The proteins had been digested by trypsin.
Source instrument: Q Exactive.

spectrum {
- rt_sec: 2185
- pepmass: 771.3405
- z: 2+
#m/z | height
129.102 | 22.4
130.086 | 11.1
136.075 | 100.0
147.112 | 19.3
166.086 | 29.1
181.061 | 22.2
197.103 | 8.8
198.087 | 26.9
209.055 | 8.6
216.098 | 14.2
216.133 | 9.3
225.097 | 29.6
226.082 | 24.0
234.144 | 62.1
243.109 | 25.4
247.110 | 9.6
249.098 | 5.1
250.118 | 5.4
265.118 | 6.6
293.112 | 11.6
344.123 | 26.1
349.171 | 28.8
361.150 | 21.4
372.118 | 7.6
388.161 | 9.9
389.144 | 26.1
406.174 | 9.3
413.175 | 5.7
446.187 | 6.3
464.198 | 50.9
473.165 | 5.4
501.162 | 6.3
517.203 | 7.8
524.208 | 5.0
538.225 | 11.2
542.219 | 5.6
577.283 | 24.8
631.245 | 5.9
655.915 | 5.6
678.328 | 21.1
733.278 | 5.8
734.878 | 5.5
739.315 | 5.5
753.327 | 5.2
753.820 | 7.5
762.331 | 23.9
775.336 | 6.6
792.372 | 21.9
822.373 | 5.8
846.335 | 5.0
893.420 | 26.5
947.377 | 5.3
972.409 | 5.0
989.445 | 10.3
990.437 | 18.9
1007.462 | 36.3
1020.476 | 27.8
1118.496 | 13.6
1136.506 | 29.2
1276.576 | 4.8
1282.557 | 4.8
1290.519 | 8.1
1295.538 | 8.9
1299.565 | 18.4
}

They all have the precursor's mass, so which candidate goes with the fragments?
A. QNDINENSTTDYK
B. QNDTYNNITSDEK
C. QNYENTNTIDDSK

It's C: QNYENTNTIDDSK. Ion types: b and y; matched: 3 for A, 3 for B and 13 for C.

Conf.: high
Annotated peaks: 147.11 y1, 234.14 y2, 349.17 y3, 464.20 y4, 577.28 y5, 678.33 y6, 792.37 y7, 893.42 y8, 1007.46 y9, 1136.51 y10, 1299.57 y11, 243.11 b2, 406.17 b3, 129.10 y1-H2O, 130.09 y1-NH3, 216.13 y2-H2O, 446.19 y4-H2O, 989.45 y9-H2O, 990.44 y9-NH3, 1118.50 y10-H2O, 225.10 b2-H2O, 226.08 b2-NH3, 388.16 b3-H2O, 389.14 b3-NH3, 517.20 b4-H2O, 631.25 b5-H2O, 733.28 b6-NH3, 846.34 b7-H2O, 947.38 b8-H2O, 1290.52 b11-H2O, 762.33 p-H2O++, 198.09 internal NT-H2O, 216.10 internal NT, 265.12 internal YE-CO, 293.11 internal YE, 136.08 imm Y